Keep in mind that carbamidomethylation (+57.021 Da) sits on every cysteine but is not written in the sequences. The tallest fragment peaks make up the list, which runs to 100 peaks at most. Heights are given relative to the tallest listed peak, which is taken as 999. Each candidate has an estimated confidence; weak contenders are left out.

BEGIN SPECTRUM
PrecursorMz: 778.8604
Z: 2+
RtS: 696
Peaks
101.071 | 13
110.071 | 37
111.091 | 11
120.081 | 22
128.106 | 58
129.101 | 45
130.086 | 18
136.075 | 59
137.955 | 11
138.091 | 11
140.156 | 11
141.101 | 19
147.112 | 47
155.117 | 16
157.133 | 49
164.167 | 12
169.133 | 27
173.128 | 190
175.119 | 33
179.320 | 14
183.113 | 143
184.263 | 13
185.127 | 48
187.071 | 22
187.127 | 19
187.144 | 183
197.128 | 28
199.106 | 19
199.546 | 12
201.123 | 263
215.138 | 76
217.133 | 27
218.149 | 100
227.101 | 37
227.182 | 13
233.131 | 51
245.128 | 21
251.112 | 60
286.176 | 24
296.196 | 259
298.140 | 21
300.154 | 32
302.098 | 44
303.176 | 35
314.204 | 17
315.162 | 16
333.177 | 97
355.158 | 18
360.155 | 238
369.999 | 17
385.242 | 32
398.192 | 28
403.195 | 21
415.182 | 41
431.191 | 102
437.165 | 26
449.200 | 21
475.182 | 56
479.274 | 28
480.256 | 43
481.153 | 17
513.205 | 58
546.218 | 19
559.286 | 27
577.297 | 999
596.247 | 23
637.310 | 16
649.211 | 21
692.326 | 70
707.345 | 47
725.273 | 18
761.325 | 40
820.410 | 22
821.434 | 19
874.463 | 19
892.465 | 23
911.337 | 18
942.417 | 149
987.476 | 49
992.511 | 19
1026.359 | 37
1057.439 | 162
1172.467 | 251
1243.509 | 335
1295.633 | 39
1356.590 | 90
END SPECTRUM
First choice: VTIADDYSDPFDAK
Confidence in the match: near certain
Mods: none
Elemental formula: C69H101N15O26
Calculated mass: 1555.7042 Da
Error: +1.3 ppm
Measured neutral mass: 1555.706 Da
Peak identities: 577.30 (y(5)), 1243.51 (y(11)), 201.12 (b(2)), 296.20 (b(3)-H2O), 1172.47 (y(10)), 360.16 (DPF internal), 173.13 (a(2)), 187.14 (TI-CO internal), 1057.44 (y(9)), 942.42 (y(8)), 183.11 (b(2)-H2O), 431.19 (PFDA internal), 218.15 (y(2)), 333.18 (y(3)), 1356.59 (y(12)), 215.14 (TI internal), 692.33 (y(6)), 136.08 (Imm-Y), 475.18 (DPFD internal), 157.13 (IA-CO internal), 185.13 (IA internal), 147.11 (y(1)), 129.10 (y(1)-H2O), 302.10 (ADD internal), 415.18 (IADD internal), 385.24 (b(4)), 300.15 (IAD internal), 197.13 (TI-H2O internal), 559.29 (y(5)-H2O), 217.13 (PF-CO internal), 286.18 (TIA internal), 187.07 (AD internal), 120.08 (Imm-F), 245.13 (PF internal), 130.09 (y(1)-NH3), 314.20 (b(3)), 481.15 (DDYS internal), 315.16 (y(3)-H2O)

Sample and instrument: Digestion was done with trypsin. Run on Orbitrap Fusion Lumos.